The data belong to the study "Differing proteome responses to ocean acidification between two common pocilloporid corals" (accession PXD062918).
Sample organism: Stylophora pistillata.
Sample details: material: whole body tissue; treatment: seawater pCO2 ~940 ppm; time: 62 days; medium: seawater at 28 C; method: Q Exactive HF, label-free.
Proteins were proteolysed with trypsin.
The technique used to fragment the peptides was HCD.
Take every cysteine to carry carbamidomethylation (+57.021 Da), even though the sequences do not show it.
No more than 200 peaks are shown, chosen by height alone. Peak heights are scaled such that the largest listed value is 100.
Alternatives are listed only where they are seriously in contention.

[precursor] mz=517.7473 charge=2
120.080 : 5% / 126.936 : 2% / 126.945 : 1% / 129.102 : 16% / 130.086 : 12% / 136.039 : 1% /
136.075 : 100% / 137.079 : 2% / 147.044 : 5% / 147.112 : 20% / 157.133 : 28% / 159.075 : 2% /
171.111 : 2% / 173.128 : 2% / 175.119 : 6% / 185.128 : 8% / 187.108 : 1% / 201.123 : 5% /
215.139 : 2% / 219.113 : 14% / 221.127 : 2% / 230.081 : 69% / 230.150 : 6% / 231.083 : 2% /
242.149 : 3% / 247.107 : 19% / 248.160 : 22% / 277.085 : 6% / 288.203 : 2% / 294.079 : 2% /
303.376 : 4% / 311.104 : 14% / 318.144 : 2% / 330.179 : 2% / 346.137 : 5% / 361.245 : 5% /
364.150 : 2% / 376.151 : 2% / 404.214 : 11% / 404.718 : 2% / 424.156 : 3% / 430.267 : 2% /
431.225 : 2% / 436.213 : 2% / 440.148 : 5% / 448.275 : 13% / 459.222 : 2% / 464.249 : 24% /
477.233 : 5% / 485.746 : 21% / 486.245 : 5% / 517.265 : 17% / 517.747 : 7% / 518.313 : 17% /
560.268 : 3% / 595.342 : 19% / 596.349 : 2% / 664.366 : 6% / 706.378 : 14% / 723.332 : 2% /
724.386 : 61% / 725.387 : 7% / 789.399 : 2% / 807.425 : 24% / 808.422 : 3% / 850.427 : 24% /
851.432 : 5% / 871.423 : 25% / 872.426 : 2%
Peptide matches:
  YM(+15.99)EFSLTK (prob. 99%)
Mods: oxidation on M2; Error: +1.0 ppm; Matched intensity: 65%; Cleavages seen: 7 of 7; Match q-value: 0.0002; Protein match: Uncharacterized protein (AWC38_SpisGene15266, A0A2B4RVF0); Position in protein: 121-128; Protein's organism: Stylophora pistillata; Precursor neutral mass: 1033.480 Da; Residues the ladder does not order: none
Interpreted peaks: 120.08 [Imm-F], 129.10 [y1-H2O], 130.09 [y1-NH3], 136.08 [Imm-Y], 137.08 [Imm-Y M+1], 147.11 [y1], 173.13 [int SL-CO], 201.12 [int SL], 215.14 [int LT], 230.15 [y2-H2O], 247.11 [b2-CH4SO], 248.16 [y2], 277.09 [int M(+15.99)E], 311.10 [b2], 346.14 [int EFS-H2O], 361.25 [y3], 364.15 [int EFS], 376.15 [b3-CH4SO], 404.21 [y7-CH4SO^2+], 404.72 [y7-CH4SO^2+ M+1], 424.16 [int M(+15.99)EF], 430.27 [y4-H2O], 436.21 [y7^2+], 440.15 [b3], 448.28 [y4], 477.23 [int EFSL], 485.75 [parent-CH4SO^2+], 486.25 [parent-CH4SO^2+ M+1], 517.75 [parent^2+], 595.34 [y5], 596.35 [y5 M+1], 706.38 [y6-H2O], 723.33 [b6-CH4SO], 724.39 [y6], 725.39 [y6 M+1], 807.43 [y7-CH4SO], 808.42 [y7-CH4SO M+1], 871.42 [y7], 872.43 [y7 M+1]
Another precursor seems to contribute: ALGESIPGYK [z=2] - 185.13 [b2], 242.15 [b3], 464.25 [y4], 664.37 [y6], 850.43 [y8]